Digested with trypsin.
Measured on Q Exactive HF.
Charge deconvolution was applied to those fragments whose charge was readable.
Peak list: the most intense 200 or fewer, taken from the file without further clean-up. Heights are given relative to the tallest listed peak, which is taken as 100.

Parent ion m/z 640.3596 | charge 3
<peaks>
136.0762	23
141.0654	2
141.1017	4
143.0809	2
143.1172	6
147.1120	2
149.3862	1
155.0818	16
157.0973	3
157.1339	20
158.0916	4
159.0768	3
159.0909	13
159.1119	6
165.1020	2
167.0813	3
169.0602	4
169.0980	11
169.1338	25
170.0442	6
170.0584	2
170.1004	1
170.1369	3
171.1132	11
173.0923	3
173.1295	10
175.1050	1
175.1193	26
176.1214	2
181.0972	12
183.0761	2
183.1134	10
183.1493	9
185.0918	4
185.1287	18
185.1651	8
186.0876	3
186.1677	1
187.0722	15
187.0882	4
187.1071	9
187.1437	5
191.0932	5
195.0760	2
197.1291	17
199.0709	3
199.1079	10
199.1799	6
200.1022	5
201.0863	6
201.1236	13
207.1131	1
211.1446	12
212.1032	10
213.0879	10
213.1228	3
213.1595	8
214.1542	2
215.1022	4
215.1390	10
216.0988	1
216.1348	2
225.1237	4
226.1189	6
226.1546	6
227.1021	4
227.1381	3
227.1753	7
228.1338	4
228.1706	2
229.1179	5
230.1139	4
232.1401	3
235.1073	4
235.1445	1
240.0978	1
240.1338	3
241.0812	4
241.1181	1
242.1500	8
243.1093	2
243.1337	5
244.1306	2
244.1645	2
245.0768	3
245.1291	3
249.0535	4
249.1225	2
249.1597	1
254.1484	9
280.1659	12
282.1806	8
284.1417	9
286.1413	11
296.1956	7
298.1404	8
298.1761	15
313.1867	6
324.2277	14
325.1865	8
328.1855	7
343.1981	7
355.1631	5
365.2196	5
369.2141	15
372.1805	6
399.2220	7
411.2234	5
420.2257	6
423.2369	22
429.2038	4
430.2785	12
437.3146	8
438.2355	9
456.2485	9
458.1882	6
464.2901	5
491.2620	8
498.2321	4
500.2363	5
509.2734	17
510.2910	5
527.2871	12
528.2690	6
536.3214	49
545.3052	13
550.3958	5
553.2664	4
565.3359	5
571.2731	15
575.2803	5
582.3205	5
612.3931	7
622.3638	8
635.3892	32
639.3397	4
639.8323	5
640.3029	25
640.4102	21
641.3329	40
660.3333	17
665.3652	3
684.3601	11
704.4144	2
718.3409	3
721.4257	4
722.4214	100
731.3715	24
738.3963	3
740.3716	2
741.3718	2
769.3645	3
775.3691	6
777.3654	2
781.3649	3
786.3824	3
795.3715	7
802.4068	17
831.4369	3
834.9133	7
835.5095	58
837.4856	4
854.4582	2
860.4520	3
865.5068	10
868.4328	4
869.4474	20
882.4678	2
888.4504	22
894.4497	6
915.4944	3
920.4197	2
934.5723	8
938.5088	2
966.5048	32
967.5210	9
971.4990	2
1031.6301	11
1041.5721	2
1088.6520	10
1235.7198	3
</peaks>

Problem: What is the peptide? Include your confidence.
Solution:
- IAQEEIFGPVLSVLTFR (prob. 0.99)

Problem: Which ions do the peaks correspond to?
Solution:
175.12 y1
423.24 y3
536.32 y4
635.39 y5
722.42 y6
835.51 y7
934.57 y8
1031.63 y9
1088.65 y10
1235.72 y11
185.13 b2
313.19 b3
571.27 b5
684.36 b6
831.44 b7
888.45 b8
158.09 y1-NH3
704.41 y6-H2O
553.27 b5-H2O
157.13 a2
860.45 a8
254.15 int GPV
372.18 int EEI
458.19 int AQEE
500.24 int QEEI
176.12 y1 M+1

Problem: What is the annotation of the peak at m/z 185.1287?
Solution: m/z 185.1287 represents b2, namely the first 2 residues (IA), charge 1+.